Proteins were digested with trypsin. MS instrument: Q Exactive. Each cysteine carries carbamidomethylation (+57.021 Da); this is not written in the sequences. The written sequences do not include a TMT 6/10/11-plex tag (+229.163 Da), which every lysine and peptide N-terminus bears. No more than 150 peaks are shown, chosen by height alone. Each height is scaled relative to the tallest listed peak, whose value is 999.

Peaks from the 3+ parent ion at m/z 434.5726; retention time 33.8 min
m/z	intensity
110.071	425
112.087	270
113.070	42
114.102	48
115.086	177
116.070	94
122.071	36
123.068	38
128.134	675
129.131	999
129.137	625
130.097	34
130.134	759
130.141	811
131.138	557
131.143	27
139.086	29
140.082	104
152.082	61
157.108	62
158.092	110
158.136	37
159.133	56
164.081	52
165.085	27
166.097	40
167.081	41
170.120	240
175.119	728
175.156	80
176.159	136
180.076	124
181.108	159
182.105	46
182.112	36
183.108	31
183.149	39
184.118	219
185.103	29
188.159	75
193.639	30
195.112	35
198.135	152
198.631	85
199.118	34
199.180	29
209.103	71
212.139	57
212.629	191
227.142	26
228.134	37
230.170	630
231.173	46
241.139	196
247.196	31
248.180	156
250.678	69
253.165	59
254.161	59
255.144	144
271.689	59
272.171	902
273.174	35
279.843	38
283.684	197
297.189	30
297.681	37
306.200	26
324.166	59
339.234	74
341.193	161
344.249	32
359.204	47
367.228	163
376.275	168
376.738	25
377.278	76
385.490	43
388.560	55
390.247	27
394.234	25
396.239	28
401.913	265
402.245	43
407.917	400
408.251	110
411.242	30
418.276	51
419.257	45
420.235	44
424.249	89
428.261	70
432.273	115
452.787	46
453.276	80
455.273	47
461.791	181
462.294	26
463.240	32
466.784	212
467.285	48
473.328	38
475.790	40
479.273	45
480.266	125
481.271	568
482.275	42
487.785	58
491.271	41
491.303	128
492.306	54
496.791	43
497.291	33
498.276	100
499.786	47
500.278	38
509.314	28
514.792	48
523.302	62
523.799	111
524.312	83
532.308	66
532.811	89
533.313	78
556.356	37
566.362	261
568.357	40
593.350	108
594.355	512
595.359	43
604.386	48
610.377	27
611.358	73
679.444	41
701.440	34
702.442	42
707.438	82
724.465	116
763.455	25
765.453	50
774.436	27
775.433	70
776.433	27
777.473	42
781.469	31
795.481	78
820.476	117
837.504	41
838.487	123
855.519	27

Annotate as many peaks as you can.
y1 +R = 175.119, y2 +P = 272.171, b1 +H = 367.228, b1 2+ = 184.118, b2 +G = 424.249, b2 2+ = 212.629, b3 +G = 481.271, b3 2+ = 241.139, b4 +L = 594.355, b4 2+ = 297.681, b5 +I = 707.438, b6 2+ +R = 432.273, y1-H2O = 157.108, y1-NH3 = 158.092, y2-H2O = 254.161, y2-NH3 = 255.144, y3-H3PO4 = 341.193, y5-H3PO4 = 610.377, y8-H3PO4 = 837.504, y8-H3PO4 2+ = 419.257, b7-H3PO4 2+ = 466.784, a1 = 339.234, a3 = 453.276, a4 = 566.362, a5 = 679.444, precursor-H3PO4 3+ = 401.913, int(GGL) = 228.134, imm. H = 110.071, imm. R-NH3 = 112.087, cleaved tag = 230.170, tag reporter = 128.134, tag reporter = 129.131, tag reporter = 129.137, tag reporter = 130.134, tag reporter = 130.141, tag reporter = 131.138, tag reporter = 131.143, cleaved tag M+1 = 231.173, y2 M+1 = 273.174, precursor-H3PO4 3+ M+1 = 402.245, b7-H3PO4 2+ M+1 = 467.285, b3 M+1 = 482.275, b4 M+1 = 595.359

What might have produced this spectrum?
  HGGLIRS[Phospho]PR, 99%

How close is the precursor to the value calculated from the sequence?
theoretical_mz=434.5729; error=-0.6 ppm.

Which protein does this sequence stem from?
Splicing factor U2AF 65 kDa subunit (U2AF2, P26368), residues 73 to 81.

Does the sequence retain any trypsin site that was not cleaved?
1: after R6.